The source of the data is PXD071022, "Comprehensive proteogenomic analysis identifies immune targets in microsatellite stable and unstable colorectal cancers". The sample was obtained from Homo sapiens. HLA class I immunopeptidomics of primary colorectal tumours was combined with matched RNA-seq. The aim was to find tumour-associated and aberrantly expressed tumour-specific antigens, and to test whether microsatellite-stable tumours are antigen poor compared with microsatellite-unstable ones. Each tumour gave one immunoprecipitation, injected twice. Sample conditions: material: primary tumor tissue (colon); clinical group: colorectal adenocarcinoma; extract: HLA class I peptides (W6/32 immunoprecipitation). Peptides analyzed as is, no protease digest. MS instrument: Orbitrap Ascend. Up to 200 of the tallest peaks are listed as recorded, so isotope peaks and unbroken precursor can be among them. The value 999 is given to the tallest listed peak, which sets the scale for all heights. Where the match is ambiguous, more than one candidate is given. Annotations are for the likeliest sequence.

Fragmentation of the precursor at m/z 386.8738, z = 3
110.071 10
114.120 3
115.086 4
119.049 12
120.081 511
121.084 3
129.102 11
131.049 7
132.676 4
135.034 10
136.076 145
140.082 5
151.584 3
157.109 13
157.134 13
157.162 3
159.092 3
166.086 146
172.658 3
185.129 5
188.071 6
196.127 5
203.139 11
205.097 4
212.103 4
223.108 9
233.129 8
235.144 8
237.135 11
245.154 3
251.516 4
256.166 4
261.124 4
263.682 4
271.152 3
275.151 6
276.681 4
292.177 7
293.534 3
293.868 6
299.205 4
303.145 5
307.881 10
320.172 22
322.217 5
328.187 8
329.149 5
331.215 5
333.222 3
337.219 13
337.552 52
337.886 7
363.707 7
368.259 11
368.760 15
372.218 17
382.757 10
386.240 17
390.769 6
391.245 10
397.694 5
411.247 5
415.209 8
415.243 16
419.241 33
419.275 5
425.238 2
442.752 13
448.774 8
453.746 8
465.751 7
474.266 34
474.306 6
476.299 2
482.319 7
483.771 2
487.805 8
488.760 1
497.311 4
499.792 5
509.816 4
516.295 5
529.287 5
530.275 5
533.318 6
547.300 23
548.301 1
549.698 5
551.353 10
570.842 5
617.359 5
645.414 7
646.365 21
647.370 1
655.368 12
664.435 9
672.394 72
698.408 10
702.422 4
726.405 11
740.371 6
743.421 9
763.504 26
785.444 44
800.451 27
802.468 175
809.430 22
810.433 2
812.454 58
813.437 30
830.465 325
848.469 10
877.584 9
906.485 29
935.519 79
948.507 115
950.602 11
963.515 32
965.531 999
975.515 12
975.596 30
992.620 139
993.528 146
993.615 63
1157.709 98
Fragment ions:
m/z 166.086: y1
m/z 329.149: y2
m/z 740.371: y6
m/z 320.172: b2
m/z 419.241: b3
m/z 516.295: b4
m/z 672.394: b5
m/z 372.218: b6 2+
m/z 830.465: b7
m/z 993.528: b8
m/z 303.145: b2-NH3
m/z 151.584: b2-H2O 2+
m/z 655.368: b5-NH3
m/z 328.187: b5-NH3 2+
m/z 726.405: b6-NH3
m/z 363.707: b6-NH3 2+
m/z 812.454: b7-H2O
m/z 813.437: b7-NH3
m/z 975.515: b8-H2O
m/z 292.177: a2
m/z 391.245: a3
m/z 802.468: a7
m/z 965.531: a8
m/z 120.081: imm F
m/z 136.076: imm Y
m/z 121.084: imm F isotope
Interpretation: RYVPRASYF (firm, 99%)
Molecular formula: C55H79N15O13; Monoisotopic mass: 1157.5982 Da; Precursor mass error: +1.2 ppm; Bonds covered: 7 of 8; Protein: G1/S-specific cyclin-D3 (CCND3, P30281); Residues: 37-45; Protein's organism: Homo sapiens; Order taken from the database: R1-Y2